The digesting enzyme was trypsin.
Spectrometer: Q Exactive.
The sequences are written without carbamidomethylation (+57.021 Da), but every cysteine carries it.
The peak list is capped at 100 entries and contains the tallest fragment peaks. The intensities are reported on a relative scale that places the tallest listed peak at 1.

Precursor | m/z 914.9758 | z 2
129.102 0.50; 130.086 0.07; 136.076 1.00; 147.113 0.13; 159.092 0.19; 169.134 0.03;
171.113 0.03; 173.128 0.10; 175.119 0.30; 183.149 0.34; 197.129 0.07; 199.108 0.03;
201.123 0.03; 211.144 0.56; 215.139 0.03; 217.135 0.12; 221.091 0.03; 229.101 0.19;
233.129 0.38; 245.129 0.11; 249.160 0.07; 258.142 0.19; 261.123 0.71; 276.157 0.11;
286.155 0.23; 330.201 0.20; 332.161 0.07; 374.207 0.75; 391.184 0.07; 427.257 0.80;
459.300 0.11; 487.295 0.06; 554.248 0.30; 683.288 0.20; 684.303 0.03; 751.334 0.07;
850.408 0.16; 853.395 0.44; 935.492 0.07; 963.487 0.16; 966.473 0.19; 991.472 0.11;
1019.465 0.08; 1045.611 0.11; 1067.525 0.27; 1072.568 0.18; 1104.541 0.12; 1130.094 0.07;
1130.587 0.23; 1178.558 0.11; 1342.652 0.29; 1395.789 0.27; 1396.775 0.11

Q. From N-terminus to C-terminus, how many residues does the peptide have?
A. Length: 15 residues.

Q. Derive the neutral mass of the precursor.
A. The neutral mass is 1827.937 Da, from (m/z − 1.00728) × 2.

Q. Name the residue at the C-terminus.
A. K (lysine).

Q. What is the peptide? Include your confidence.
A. LPYIFQTLGLEYDEK 0.99

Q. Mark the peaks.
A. 136.076: imm(Y), 374.207: b(3), 261.123: internal PY, 211.144: b(2), 129.102: y(1)-H2O, 853.395: y(7), 233.129: internal PY-CO, 183.149: a(2), 554.248: y(4), 1342.652: y(11), 1067.525: y(9), 683.288: y(5), 258.142: y(2)-H2O, 966.473: y(8), 147.113: y(1), 1178.558: y(10)-NH3, 276.157: y(2), 459.300: a(4), 391.184: y(3), 130.086: y(1)-NH3, 197.129: internal TL-H2O, 487.295: b(4), 171.113: internal LG, 215.139: internal TL

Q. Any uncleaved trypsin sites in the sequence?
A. Zero missed sites.

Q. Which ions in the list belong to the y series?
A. y1, y2, y3, y4, y5, y7, y8, y9 and y11.

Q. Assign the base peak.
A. Assignment for m/z 136.076: imm(Y), i.e. the immonium ion of tyrosine.